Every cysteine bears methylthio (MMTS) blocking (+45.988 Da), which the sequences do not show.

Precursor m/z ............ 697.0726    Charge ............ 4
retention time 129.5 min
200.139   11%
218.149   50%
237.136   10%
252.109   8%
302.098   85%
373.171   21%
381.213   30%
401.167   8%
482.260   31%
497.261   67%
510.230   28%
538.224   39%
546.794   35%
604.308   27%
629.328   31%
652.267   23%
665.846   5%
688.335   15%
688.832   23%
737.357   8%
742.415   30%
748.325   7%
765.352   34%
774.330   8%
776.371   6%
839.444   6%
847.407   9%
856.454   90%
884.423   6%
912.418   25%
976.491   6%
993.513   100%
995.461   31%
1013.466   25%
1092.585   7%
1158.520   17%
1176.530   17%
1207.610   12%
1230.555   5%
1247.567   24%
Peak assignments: y_6 (765.352), b_7 (847.407), b_13(2+) (774.330), y_6-NH3 (748.325)
Interpretation: IGYFTQHHVDSM(ox)DLTTSAVDWMSK [60%]
Precursor neutral mass: 2784.261 Da

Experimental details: The sample comes from Saccharomyces cerevisiae. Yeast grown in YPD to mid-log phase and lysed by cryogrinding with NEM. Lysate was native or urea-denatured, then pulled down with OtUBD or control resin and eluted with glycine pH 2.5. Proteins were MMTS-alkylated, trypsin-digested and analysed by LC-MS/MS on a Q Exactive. Sample details: material: whole cell lysate, affinity pulldown eluate; medium: YPD; time: mid-exponential phase. Digestion protease: trypsin. The mass spectrometer was Q Exactive.